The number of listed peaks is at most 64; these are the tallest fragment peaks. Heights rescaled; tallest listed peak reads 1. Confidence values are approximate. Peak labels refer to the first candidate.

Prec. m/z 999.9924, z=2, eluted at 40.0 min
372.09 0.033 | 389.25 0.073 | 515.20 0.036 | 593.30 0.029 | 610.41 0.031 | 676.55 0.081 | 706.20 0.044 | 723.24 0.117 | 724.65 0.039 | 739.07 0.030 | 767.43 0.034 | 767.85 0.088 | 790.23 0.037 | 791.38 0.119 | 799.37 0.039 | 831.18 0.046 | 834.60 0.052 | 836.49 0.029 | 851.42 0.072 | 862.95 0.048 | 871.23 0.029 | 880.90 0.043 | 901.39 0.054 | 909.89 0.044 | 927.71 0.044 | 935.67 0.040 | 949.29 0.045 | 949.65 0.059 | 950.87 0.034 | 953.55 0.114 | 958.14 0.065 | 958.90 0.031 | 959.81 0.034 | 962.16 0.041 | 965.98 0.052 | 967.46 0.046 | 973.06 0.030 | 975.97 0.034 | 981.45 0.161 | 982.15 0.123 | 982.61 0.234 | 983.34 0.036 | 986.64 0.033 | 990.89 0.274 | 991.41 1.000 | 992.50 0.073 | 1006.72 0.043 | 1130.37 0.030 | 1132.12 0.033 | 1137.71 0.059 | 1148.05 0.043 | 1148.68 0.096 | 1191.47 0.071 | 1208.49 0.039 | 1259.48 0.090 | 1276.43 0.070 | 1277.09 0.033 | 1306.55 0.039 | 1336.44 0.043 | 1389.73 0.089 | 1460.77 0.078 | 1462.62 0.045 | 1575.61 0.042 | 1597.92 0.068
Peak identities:
389.25 y4
676.55 y7
791.38 y8
949.65 y10
1148.68 y12
1389.73 y14
1460.77 y15
1597.92 y16
610.41 b6
723.24 b7
851.42 b8
1137.71 b11
1208.49 b12
1259.48 y13-NH3
593.30 b6-NH3
834.60 b8-NH3
1191.47 b12-NH3
1306.55 b13-NH3
991.41 precursor-H2O²⁺
Potential peptides:
* QTTAHALQQASADSTVNAGK | almost certain, 99%
Modified residues: none
Elemental formula: C81H135N27O32
Precursor mass error: -3.2 ppm
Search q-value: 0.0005
Stretches of unproven order: Q1-A4, Q9-A10, S14-V16, N17-K20

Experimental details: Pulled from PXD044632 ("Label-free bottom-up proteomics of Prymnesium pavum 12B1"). Sample source (organism): Prymnesium parvum. The digesting enzyme was trypsin. Setup: Orbitrap Fusion, CID. Fragment tolerance: 0.5 m/z.